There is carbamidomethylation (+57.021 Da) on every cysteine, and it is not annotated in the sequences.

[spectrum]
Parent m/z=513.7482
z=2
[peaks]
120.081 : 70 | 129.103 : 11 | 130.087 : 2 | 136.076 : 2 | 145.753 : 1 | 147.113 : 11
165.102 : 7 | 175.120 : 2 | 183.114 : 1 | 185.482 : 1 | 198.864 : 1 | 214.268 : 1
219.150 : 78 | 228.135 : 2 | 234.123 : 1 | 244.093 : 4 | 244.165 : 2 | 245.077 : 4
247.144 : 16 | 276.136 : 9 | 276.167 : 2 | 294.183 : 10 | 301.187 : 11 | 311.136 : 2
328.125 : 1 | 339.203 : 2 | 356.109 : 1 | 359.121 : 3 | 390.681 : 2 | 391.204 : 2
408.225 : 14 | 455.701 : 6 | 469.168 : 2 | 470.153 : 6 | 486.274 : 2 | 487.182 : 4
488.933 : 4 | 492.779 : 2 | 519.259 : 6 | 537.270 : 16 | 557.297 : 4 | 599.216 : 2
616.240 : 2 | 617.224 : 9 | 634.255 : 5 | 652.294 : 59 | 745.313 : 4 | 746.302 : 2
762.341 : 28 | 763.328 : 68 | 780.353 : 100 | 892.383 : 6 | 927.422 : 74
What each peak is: 147.113 y1, 294.183 y2, 408.225 y3, 537.270 y4, 652.294 y5, 780.353 y6, 390.681 y6++, 927.422 y7, 247.144 b2, 129.103 y1-H2O, 130.087 y1-NH3, 519.259 y4-H2O, 762.341 y6-H2O, 763.328 y6-NH3, 455.701 y7-NH3++, 219.150 a2, 244.093 int QD, 245.077 int DE, 276.136 int FQ, 359.121 int DEN, 487.182 int QDEN, 120.081 immonium F
Proposed peptide: VFQDENFK, near certain, 99%
Chemical formula: C47H67N11O15; Calculated mass: 1025.4818 Da; Intensity explained: 87%; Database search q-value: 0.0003; Neutral mass: 1025.482 Da; Stretches of unproven order: none

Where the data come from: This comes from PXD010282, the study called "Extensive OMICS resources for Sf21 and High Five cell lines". Species listed for the study: Spodoptera frugiperda and Trichoplusia ni. Recorded for this sample: strain: High Five; material: cells; extract: tryptic peptides, high pH reversed-phase prefractionated; method: MaxQuant Andromeda peak list, HCD FTMS. The digest was prepared with trypsin. Processing: isotope clusters collapsed and converted to charge 1; other peaks left as measured.